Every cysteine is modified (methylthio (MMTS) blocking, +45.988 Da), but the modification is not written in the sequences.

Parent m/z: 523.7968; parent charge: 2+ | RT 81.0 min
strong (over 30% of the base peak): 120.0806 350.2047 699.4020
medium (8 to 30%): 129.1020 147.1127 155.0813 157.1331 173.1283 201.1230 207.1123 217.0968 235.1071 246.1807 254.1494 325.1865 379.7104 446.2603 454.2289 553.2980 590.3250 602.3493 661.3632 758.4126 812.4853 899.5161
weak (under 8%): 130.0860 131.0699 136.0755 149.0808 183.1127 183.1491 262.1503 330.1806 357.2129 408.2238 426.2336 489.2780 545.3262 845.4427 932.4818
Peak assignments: 147.1127 (y1); 246.1807 (y2); 446.2603 (y4); 545.3262 (y5); 602.3493 (y6); 699.4020 (y7); 350.2047 (y7^2+); 812.4853 (y8); 899.5161 (y9); 235.1071 (b2); 129.1020 (y1-18); 130.0860 (y1-17); 357.2129 (y3-18); 217.0968 (b2-18); 330.1806 (b3-18); 207.1123 (a2); 155.0813 (internal PG); 173.1283 (internal SL-28); 183.1127 (internal SL-18); 201.1230 (internal SL); 254.1494 (internal PGV); 325.1865 (internal PGVA); 454.2289 (internal PGVAE); 553.2980 (internal PGVAEV); 120.0806 (immonium F)
Peptide call: FSLPGVAEVK [0.99]
Formula: C49H79N11O14
Precursor mass error: -1.7 ppm
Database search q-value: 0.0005
Neutral mass: 1045.579 Da
Order not shown by the fragments: A7-E8

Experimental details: Organism of origin: Marchantia polymorpha. Proteolysis was carried out with trypsin. Instrument = Orbitrap Exploris 480; fragmentation = HCD.